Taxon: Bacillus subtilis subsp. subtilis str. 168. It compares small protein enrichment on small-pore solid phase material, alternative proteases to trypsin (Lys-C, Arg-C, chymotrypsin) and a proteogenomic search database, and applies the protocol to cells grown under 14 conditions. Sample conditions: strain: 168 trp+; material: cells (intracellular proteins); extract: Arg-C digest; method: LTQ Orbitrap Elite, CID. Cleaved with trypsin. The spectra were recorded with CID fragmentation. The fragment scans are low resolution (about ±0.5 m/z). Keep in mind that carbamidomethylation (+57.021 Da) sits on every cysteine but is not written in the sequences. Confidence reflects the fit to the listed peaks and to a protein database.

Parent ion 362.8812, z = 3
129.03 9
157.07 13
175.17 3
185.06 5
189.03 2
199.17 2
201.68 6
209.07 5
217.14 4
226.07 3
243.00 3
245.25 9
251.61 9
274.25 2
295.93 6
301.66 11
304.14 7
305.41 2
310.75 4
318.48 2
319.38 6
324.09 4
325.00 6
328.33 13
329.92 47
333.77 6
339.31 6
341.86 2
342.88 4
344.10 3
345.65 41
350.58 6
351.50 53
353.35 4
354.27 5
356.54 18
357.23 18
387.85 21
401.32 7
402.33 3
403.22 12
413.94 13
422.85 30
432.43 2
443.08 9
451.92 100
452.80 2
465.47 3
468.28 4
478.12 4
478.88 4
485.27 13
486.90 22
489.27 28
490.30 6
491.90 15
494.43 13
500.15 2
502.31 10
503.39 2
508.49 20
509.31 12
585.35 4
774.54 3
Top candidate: NKEIIGKER
Posterior probability: 99%
PTMs: none | Elemental formula: C46H83N15O15 | Error: +2.3 ppm | Protein: Sulfur carrier protein ThiS (thiS, O31617) | Protein positions: 37-45 | Measured neutral mass: 1085.622 Da
Identified fragments: y1 = 175.17, y2 = 304.14, y4 = 489.27, y4++ = 245.25, y5++ = 301.66, y7++ = 422.85, y8++ = 486.90, b4 = 485.27, b6++ = 328.33, y1-H2O = 157.07, y7-H2O++ = 413.94, p-H2O+++ = 357.23, y4 isotope = 490.30